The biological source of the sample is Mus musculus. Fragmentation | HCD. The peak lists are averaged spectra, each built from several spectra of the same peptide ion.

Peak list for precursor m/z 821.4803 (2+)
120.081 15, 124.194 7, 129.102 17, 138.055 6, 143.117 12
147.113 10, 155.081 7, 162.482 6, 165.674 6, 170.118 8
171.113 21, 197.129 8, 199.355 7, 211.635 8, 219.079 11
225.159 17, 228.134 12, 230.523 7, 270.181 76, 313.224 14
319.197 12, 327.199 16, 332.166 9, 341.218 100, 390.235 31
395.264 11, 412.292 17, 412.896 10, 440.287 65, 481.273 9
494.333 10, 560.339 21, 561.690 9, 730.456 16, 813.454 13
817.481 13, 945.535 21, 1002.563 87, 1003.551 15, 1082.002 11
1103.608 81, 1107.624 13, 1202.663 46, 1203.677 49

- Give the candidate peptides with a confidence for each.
  * GLVAVVTGGASGLGLATAK (confidence 0.99)

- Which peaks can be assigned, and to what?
  147.113 = y1, 319.197 = y3, 390.235 = y4, 560.339 = y6, 817.481 = y9, 945.535 = y11, 1002.563 = y12, 1103.608 = y13, 1202.663 = y14, 171.113 = b2, 270.181 = b3, 341.218 = b4, 440.287 = b5, 129.102 = y1-H2O, 143.117 = a2, 313.224 = a4, 412.292 = a5, 228.134 = internal-GLG, 1003.551 = y12 iso1, 1203.677 = y14 iso1